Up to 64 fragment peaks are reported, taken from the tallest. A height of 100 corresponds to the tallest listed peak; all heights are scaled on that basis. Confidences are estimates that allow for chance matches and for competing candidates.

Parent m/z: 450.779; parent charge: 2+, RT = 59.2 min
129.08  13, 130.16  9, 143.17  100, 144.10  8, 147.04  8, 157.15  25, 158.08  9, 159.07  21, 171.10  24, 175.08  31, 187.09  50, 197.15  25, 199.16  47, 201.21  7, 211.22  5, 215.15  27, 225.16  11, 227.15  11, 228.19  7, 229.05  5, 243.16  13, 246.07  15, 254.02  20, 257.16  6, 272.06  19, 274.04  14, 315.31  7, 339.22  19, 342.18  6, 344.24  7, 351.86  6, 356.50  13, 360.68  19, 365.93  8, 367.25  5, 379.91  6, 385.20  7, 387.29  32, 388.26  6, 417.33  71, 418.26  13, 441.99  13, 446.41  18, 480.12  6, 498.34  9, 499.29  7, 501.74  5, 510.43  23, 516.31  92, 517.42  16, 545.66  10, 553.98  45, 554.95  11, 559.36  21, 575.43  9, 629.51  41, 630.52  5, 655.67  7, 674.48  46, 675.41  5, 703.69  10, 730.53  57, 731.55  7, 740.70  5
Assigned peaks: 175.08 [y1], 274.04 [y2], 387.29 [y3], 516.31 [y4], 629.51 [y5], 315.31 [y5^2+], 730.53 [y6], 171.10 [b2], 272.06 [b3], 385.20 [b4], 157.15 [y1-H2O], 257.16 [y2-NH3], 498.34 [y4-H2O], 367.25 [b4-H2O], 143.17 [a2], 441.99 [precursor-H2O^2+], 388.26 [y3 isotope], 517.42 [y4 isotope], 630.52 [y5 isotope], 731.55 [y6 isotope]
Candidate: GLTLELVR
Conf.: 99%
Theoretical neutral mass: 899.5440 Da
Explained intensity: 42%
Species: Methylorubrum extorquens
Stretches of unproven order: G1-L2

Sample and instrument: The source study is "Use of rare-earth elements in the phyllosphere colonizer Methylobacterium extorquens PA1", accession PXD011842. Organism(s): Methylorubrum extorquens PA1. Cells lysed in 8 M urea by sonication, reduced with TCEP, alkylated with iodoacetamide, trypsin-digested, C18-desalted; nanoLC on a 50 cm EASY-Spray C18 column, Orbitrap Fusion DDA top-speed with HCD and ion-trap MS2. The digesting enzyme was trypsin. Spectra were acquired by HCD fragmentation; the instrument was Orbitrap Fusion. Expect fragment mass errors of up to 0.5 m/z.